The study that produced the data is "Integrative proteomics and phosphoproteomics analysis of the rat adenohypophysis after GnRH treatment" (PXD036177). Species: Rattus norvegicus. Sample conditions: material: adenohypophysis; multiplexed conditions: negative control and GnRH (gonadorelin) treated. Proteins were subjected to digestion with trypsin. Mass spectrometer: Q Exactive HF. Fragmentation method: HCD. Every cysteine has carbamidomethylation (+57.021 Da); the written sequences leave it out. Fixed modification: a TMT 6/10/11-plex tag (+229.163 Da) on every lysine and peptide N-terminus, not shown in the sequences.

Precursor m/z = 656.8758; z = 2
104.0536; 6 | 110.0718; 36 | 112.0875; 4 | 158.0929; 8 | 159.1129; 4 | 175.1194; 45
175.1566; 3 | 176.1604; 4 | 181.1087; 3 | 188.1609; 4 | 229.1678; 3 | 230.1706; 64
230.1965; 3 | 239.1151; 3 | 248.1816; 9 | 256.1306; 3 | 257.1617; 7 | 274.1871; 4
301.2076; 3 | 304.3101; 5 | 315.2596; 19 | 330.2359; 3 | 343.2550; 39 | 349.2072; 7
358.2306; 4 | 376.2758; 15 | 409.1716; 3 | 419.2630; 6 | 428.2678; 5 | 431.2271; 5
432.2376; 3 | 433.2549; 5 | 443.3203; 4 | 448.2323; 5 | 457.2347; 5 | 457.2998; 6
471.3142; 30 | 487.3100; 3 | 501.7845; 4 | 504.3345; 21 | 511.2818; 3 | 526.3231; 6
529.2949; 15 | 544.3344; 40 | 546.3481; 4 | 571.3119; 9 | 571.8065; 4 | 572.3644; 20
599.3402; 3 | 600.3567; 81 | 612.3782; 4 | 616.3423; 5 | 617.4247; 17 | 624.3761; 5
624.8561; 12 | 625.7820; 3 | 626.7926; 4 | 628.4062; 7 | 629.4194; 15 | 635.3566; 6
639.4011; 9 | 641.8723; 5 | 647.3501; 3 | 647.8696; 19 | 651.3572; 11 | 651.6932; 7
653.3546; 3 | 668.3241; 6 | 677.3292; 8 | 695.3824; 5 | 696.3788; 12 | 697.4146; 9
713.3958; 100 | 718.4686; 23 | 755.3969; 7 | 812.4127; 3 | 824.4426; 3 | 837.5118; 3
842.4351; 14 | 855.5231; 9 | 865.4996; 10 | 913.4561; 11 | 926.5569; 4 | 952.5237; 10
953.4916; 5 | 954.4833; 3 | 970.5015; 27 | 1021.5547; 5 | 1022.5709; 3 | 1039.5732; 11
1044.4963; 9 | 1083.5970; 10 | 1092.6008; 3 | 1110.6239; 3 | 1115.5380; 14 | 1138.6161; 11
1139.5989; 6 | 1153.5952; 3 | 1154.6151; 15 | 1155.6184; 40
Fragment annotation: {"175.1194": "y1 +R", "274.1871": "y2 +V", "616.3423": "y6", "713.3958": "y7 +P", "842.4351": "y8 +E", "970.5015": "y9 +Q", "343.2550": "b1 +L", "471.3142": "b2 +Q", "600.3567": "b3 +E", "697.4146": "b4 +P", "865.4996": "b6 +PA", "952.5237": "b7 +S", "1039.5732": "b8 +S", "158.0929": "y1-NH3", "257.1617": "y2-NH3", "431.2271": "y4-NH3", "695.3824": "y7-H2O", "1021.5547": "b8-H2O", "315.2596": "a1", "443.3203": "a2", "572.3644": "a3", "647.8696": "precursor-H2O++", "256.1306": "int PAS", "112.0875": "immonium R-NH3", "230.1706": "tag ion"}
What it could be:
* LQEPPASSVR (0.99)
PTMs: only the fixed ones
Calculated mass: 1311.7350 Da
Precursor error: +1.6 ppm
Matched intensity: 48%
Backbone bonds with an ion: 8 of 9
Measured neutral mass: 1311.737 Da
Stretches of unproven order: P5-A6